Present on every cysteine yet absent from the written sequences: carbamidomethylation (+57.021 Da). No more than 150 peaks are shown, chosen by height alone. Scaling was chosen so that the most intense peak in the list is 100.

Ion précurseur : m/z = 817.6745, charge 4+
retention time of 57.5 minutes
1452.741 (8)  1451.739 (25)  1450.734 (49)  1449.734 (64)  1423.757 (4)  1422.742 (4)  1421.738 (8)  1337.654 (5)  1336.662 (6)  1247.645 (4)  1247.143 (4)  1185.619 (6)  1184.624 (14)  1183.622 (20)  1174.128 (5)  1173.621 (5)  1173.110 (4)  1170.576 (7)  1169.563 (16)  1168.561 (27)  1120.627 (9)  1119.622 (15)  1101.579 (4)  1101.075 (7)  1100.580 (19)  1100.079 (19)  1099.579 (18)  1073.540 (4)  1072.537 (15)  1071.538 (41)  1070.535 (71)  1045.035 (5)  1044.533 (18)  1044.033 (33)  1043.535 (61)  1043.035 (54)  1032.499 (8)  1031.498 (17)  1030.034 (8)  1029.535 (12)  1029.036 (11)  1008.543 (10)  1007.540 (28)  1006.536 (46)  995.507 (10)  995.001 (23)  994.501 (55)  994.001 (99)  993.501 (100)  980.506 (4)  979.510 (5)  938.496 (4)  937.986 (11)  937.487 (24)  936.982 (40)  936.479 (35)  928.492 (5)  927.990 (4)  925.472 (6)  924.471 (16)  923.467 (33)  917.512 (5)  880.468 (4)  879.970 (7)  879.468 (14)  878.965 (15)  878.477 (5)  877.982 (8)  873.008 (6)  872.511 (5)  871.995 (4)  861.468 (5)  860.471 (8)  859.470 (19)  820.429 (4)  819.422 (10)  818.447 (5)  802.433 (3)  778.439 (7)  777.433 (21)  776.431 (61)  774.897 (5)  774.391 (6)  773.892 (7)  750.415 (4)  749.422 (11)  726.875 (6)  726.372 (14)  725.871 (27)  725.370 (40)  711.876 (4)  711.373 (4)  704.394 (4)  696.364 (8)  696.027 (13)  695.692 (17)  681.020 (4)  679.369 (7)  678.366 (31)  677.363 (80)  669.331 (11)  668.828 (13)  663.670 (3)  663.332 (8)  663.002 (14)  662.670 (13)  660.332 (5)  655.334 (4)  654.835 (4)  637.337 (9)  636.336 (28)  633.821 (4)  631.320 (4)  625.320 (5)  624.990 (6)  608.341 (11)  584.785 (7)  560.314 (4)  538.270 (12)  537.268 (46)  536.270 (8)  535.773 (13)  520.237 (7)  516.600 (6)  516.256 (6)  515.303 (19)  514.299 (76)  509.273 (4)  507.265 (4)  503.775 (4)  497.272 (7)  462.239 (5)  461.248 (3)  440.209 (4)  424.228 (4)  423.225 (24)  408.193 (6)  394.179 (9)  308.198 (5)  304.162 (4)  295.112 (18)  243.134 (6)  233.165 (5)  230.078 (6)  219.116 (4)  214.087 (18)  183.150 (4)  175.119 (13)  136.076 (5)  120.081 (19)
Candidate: MGFEVVRPDHPALPPLDNVIFM[+15.9949]VYPLER [99%]
Modifications: oxidation on M22
Chemical formula: C151H231N37O40S2
Precursor mass error: +2.1 ppm
Explained intensity: 89%
Taxon: Homo sapiens
Precursor neutral mass: 3266.669 Da
Order taken from the database: M1-R7, P8-D9, P11-A12, P15-L16, P25-L26
What each peak is: 175.119 y1 +R, 304.162 y2 +E, 514.299 y4 +PL, 677.363 y5 +Y, 776.431 y6 +V, 923.467 y7 +M[+15.9949], 462.239 y7++, 1070.535 y8 +F, 535.773 y8++, 1183.622 y9 +I, 819.422 b7, 1031.498 b9 +PD, 516.256 b9++, 1168.561 b10 +H, 584.785 b10++, 668.828 b12++ +PA, 1449.734 b13 +L, 725.370 b13++, 773.892 b14++ +P, 878.965 b16++ +PL, 936.479 b17++ +D, 993.501 b18++ +N, 662.670 b18+++, 1043.035 b19++ +V, 695.692 b19+++, 1099.579 b20++ +I, 1173.110 b21++ +F, 497.272 y4-NH3, 660.332 y5-NH3, 859.470 y7-CH4SO, 1006.536 y8-CH4SO, 503.775 y8-CH4SO++, 1119.622 y9-CH4SO, 1421.738 a13, 230.078 int(DN), 243.134 int(LE), 295.112 int(FM[+15.9949]), 308.198 int(LPP), 394.179 int(FM[+15.9949]V), 408.193 int(IFM[+15.9949]), 423.225 int(PPLD), 507.265 int(VIFM[+15.9949]), 537.268 int(PPLDN), 631.320 int(PDHPAL), 636.336 int(PPLDNV), 120.081 immonium F, 136.076 immonium Y, 424.228 int(PPLD) isotope, 515.303 y4 isotope, 536.270 y8++ isotope, 538.270 int(PPLDN) isotope, 637.337 int(PPLDNV) isotope, 663.002 b18+++ isotope, 663.332 b18+++ 2nd isotope, 663.670 b18+++ 3rd isotope, 669.331 b12++ isotope, 678.366 y5 isotope, 679.369 y5 2nd isotope, 696.027 b19+++ isotope, 696.364 b19+++ 2nd isotope, 725.871 b13++ isotope, 726.372 b13++ 2nd isotope, 726.875 b13++ 3rd isotope, 774.391 b14++ isotope, 774.897 b14++ 2nd isotope, 777.433 y6 isotope, 778.439 y6 2nd isotope, 820.429 b7 isotope, 860.471 y7-CH4SO isotope, 861.468 y7-CH4SO 2nd isotope, 879.468 b16++ isotope, 879.970 b16++ 2nd isotope, 880.468 b16++ 3rd isotope, 924.471 y7 isotope, 925.472 y7 2nd isotope, 936.982 b17++ isotope, 937.487 b17++ 2nd isotope, 937.986 b17++ 3rd isotope, 994.001 b18++ isotope, 994.501 b18++ 2nd isotope, 995.001 b18++ 3rd isotope, 1007.540 y8-CH4SO isotope, 1008.543 y8-CH4SO 2nd isotope, 1032.499 b9 isotope, 1043.535 b19++ isotope, 1044.033 b19++ 2nd isotope, 1044.533 b19++ 3rd isotope, 1071.538 y8 isotope, 1072.537 y8 2nd isotope, 1073.540 y8 3rd isotope, 1100.079 b20++ isotope, 1100.580 b20++ 2nd isotope, 1101.075 b20++ 3rd isotope, 1120.627 y9-CH4SO isotope, 1169.563 b10 isotope, 1170.576 b10 2nd isotope, 1173.621 b21++ isotope, 1174.128 b21++ 2nd isotope, 1184.624 y9 isotope, 1185.619 y9 2nd isotope, 1422.742 a13 isotope, 1423.757 a13 2nd isotope, 1450.734 b13 isotope, 1451.739 b13 2nd isotope, 1452.741 b13 3rd isotope

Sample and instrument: Taxon: Homo sapiens. Tandem mass spectra were obtained by HCD.